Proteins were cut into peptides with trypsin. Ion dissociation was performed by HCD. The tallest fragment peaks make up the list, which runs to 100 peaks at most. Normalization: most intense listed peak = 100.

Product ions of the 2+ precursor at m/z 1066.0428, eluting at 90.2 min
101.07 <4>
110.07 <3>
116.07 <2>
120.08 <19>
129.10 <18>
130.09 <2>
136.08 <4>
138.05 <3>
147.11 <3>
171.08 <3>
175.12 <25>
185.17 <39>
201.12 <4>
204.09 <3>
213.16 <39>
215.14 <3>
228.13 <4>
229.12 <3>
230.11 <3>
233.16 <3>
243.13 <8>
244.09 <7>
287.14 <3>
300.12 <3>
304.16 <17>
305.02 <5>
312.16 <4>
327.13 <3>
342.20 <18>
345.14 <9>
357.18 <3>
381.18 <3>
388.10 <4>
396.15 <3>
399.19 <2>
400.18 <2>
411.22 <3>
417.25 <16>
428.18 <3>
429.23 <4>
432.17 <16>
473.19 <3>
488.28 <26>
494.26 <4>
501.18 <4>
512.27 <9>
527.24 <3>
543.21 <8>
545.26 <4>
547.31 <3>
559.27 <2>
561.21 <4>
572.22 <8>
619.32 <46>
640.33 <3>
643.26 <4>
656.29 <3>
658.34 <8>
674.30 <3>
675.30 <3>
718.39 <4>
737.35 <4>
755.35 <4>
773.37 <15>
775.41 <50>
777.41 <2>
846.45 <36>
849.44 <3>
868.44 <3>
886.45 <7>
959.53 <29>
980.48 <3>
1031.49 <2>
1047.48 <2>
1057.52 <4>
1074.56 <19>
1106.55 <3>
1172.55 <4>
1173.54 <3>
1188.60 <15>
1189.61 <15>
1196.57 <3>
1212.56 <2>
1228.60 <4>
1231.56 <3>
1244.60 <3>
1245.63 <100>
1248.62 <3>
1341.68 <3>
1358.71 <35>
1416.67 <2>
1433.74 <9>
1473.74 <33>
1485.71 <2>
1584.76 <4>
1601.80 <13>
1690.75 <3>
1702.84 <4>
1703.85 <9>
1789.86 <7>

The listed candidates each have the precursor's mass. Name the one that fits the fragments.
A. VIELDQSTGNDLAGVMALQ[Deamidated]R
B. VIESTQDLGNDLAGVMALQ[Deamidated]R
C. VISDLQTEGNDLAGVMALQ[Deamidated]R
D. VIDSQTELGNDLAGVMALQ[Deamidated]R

B, which is VIESTQDLGNDLAGVMALQ[Deamidated]R. The b and y ion matches total 18 for A, 25 for B, 16 for C and 18 for D.

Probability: 0.99
Interpreted peaks: 175.12 is y1+, 304.16 is y2+, 417.25 is y3+, 488.28 is y4+, 619.32 is y5+, 718.39 is y6+, 775.41 is y7+, 846.45 is y8+, 959.53 is y9+, 1074.56 is y10+, 1188.60 is y11+, 1245.63 is y12+, 1358.71 is y13+, 1473.74 is y14+, 1601.80 is y15+, 1702.84 is y16+, 1789.86 is y17+, 213.16 is b2+, 342.20 is b3+, 429.23 is b4+, 658.34 is b6+, 773.37 is b7+, 886.45 is b8+, 1057.52 is b10+, 1172.55 is b11+, 287.14 is y2-NH3+, 1228.60 is y12-NH3+, 1341.68 is y13-NH3+, 1584.76 is y15-NH3+, 411.22 is b4-H2O+, 512.27 is b5-H2O+, 640.33 is b6-H2O+, 755.35 is b7-H2O+, 868.44 is b8-H2O+, 185.17 is a2+, 201.12 is DL-CO internal, 215.14 is IE-CO internal, 228.13 is AGV internal, 229.12 is DL internal, 230.11 is TQ internal, 243.13 is IE internal, 244.09 is QD internal, 327.13 is TQD-H2O internal, 345.14 is TQD internal, 357.18 is QDL internal, 400.18 is DLGN internal, 432.17 is STQD internal, 101.07 is Q immonium, 1189.61 is y11+ iso1